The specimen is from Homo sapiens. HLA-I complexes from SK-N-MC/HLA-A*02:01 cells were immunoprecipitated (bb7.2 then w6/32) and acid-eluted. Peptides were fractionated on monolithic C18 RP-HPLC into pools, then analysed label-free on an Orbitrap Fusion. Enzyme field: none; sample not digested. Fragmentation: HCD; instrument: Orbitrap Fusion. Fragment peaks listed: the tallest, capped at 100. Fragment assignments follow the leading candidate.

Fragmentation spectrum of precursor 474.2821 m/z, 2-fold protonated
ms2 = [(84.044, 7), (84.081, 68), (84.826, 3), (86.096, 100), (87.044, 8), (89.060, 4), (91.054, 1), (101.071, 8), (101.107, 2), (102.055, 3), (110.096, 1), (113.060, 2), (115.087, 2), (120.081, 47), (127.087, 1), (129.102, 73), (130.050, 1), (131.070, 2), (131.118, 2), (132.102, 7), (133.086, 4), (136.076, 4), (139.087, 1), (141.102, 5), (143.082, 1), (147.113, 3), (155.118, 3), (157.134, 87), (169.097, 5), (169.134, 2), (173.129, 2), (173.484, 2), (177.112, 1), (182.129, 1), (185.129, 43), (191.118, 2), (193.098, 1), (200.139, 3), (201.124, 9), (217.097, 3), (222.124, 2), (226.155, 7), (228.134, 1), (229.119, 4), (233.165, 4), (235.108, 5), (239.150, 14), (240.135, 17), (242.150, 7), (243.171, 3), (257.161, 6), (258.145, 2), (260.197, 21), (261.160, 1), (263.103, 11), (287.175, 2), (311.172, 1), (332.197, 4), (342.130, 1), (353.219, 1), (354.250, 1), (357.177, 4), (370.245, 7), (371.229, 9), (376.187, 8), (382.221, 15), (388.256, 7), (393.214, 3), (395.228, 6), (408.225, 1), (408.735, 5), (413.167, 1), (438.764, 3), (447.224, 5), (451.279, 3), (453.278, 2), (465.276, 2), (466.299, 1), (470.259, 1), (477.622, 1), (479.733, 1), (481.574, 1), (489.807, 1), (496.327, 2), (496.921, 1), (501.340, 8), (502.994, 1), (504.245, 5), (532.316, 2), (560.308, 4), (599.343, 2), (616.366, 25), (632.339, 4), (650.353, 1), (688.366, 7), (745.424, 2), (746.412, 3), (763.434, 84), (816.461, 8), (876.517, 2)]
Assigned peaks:
Imm-Q-NH3 84.044
Imm-K-NH3 84.081
Imm-L/I 86.096
Imm-Q 101.071
Imm-K 101.107
Imm-F 120.081
y1 132.102
a2 157.134
b2 185.129
internal DI-CO 201.124
internal DI 229.119
internal LF-CO 233.165
internal FD-CO 235.108
internal IQ 242.150
y2-NH3 243.171
internal QK 257.161
y2 260.197
internal LF 261.160
internal FD 263.103
b3 332.197
internal DIQ 357.177
y3-H2O 370.245
y3-NH3 371.229
internal LFD 376.187
y6 2+ 382.221
y3 388.256
b7 2+ 408.735
y7 2+ 438.764
b4 447.224
precursor-H2O 2+ 465.276
y4 501.340
internal FDIQ 504.245
a5 532.316
b5 560.308
y5-NH3 599.343
y5 616.366
b6 688.366
y6-H2O 745.424
y6-NH3 746.412
y6 763.434
b7 816.461
y7 876.517
ID: ALFDIQKI
How sure: 99%
Modifications: none | Calculated mass: 946.5488 Da | Bonds covered: 7 of 7 | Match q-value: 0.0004 | Taxon: Homo sapiens | Precursor neutral mass: 946.550 Da | Residues whose order the peaks leave open: none